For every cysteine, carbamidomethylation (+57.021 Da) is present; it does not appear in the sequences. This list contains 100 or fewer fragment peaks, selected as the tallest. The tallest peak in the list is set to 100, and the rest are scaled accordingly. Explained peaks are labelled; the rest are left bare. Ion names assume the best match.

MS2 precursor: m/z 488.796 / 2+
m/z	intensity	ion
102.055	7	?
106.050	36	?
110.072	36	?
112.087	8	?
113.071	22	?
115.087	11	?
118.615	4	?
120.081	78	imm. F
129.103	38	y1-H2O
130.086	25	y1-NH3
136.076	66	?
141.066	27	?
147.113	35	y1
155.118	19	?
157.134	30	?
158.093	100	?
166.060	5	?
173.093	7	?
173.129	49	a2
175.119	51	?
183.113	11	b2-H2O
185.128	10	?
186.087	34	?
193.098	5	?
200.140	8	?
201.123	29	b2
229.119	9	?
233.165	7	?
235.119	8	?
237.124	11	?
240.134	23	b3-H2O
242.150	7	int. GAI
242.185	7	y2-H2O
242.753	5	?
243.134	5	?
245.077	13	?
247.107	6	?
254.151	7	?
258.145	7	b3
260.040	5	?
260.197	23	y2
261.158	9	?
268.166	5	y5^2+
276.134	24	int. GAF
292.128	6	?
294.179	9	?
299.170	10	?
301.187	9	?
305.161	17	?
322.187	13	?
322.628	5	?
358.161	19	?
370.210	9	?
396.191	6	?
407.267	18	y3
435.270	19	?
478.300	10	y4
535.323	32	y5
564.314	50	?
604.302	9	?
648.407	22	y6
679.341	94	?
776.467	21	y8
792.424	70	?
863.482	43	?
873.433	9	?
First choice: LSGAIGAFLK (secure, 99%)
Mods: none; Formula: C46H77N11O12; Matched intensity: 32%; Bonds covered: 8 of 9; Neutral mass: 975.577 Da; Order not fixed by the main ion series: L1-S2
Likely interfering peptide: NAIDEIFR, 2+, precursor 489.26. Ions: y1 175.119, b2 186.087, b3 299.170, y2 322.187, y3 435.270, y4 564.314, y5 679.341, y6 792.424

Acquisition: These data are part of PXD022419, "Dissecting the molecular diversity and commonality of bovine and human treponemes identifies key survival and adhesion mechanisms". Conditions of this sample: organism: Treponema pedis; material: cell pellet. Enzymatic digestion was performed using trypsin. For these measurements the instrument was Q Exactive.